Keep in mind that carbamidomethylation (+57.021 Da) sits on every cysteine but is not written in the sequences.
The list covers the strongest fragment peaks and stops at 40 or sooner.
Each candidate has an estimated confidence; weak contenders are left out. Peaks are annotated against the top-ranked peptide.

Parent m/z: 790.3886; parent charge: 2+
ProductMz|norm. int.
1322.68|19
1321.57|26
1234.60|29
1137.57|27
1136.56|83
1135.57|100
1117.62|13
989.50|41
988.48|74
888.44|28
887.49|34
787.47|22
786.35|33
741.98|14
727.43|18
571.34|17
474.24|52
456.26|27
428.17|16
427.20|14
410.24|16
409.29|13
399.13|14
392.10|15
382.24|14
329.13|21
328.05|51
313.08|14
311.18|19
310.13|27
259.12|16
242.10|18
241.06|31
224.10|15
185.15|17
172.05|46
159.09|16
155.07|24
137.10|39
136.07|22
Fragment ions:
- 155.07: y1
- 456.26: y4
- 571.34: y5
- 786.35: y7
- 887.49: y8
- 988.48: y9
- 1135.57: y10
- 1234.60: y11
- 1321.57: y12
- 172.05: b2
- 259.12: b3
- 137.10: y1-H2O
- 1117.62: y10-H2O
- 241.06: b3-H2O
- 328.05: b4-H2O
- 427.20: b5-H2O
- 428.17: b5-NH3
- 787.47: y7 isotope
- 989.50: y9 isotope
- 1136.56: y10 isotope
- 1322.68: y12 isotope
Ranking:
* NGSSVFTTSQDSTLK[+8.0142] (confidence 99%)
Modified residues: a heavy SILAC label on K15
Molecular formula: C59[13C]6H106N16[15N]2O27
Theoretical neutral mass: 1578.7617 Da
Mass error: +0.6 ppm
Intensity explained: 67%
Bonds covered: 10 of 14
From protein: Protein FAN (NSMAF, Q92636)
Position in protein: 641-655
Neutral mass: 1578.763 Da
Order not fixed by the main ion series: N1-G2, S9-Q10, S12-L14

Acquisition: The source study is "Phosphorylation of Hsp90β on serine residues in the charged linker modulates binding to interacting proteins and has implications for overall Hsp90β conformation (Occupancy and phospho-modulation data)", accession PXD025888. Organism: Homo sapiens. Acquisition was done on Orbitrap Fusion. Expect fragment mass errors of up to 0.5 m/z.